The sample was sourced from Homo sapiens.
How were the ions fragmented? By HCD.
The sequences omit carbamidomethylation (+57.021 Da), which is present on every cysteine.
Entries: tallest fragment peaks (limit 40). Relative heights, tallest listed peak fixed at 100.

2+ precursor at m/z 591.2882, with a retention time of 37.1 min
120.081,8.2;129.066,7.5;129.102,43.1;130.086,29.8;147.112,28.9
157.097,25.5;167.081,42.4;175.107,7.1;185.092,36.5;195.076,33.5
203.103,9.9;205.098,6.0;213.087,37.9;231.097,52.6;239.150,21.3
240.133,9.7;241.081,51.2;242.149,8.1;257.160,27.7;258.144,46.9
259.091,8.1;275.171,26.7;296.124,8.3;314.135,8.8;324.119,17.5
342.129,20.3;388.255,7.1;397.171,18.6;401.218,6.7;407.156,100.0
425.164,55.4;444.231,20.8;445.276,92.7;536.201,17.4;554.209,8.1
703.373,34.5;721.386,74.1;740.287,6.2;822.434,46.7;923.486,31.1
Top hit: EETTEFGLQK
Reliability: 0.99
Competing matches: n/a
Modifications: none
From protein: Protein N-lysine methyltransferase METTL21A (METTL21A, Q8WXB1)
Position in protein: 7-16
Measured neutral mass: 1180.562 Da
Order not shown by the fragments: E5-F6
Fragment ions:
m/z 120.081: imm F
m/z 129.102: y1-H2O
m/z 130.086: y1-NH3
m/z 147.112: y1
m/z 175.107: internal TT-CO
m/z 185.092: internal TT-H2O
m/z 203.103: internal TT
m/z 205.098: internal FG
m/z 231.097: a2
m/z 241.081: b2-H2O
m/z 242.149: internal LQ
m/z 257.160: y2-H2O
m/z 258.144: y2-NH3
m/z 259.091: b2
m/z 275.171: y2
m/z 342.129: b3-H2O
m/z 388.255: y3
m/z 445.276: y4
m/z 703.373: y6-H2O
m/z 721.386: y6
m/z 822.434: y7
m/z 923.486: y8